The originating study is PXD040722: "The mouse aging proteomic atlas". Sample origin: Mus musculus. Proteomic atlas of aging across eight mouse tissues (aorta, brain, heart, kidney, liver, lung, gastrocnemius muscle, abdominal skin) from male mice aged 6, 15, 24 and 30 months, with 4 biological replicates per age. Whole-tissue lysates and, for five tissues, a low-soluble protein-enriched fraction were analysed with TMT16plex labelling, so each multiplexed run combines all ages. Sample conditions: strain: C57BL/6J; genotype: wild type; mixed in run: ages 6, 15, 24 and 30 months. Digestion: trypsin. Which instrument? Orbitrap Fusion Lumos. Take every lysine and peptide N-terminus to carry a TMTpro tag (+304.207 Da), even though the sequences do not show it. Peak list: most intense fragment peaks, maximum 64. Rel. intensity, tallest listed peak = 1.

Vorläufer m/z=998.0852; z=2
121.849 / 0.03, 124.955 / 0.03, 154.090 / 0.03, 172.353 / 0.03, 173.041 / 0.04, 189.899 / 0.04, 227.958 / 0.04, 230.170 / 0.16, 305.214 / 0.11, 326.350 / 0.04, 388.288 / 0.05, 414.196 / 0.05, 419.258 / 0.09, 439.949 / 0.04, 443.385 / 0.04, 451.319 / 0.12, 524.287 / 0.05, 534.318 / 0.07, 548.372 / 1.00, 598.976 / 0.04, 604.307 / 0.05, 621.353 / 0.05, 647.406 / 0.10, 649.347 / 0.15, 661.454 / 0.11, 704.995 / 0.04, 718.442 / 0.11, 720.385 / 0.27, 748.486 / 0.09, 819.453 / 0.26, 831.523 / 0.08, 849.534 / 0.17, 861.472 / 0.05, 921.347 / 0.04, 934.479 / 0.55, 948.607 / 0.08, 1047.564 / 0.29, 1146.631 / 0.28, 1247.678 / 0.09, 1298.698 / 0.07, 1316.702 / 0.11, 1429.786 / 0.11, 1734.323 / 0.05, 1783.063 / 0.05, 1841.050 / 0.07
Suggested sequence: NTEAVDLVTSLPK
Estimated probability: 99%
Next best: none found
Mods: only the fixed ones; Chemical formula: C76[13C]14H153N17[15N]4O28; Theoretical neutral mass: 1994.1545 Da; Error: +0.7 ppm; Matched intensity: 74%; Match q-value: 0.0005; Taxon: Mus musculus; Precursor neutral mass: 1994.156 Da
Marked peaks: y1 at 451.319, y2 at 548.372, y3 at 661.454, y4 at 748.486, y5 at 849.534, y6 at 948.607, b1 at 419.258, b3 at 649.347, b4 at 720.385, b5 at 819.453, b6 at 934.479, b7 at 1047.564, b8 at 1146.631, b9 at 1247.678, y5-H2O at 831.523, b10-H2O at 1316.702, b11-H2O at 1429.786, a3 at 621.353, tag ion at 305.214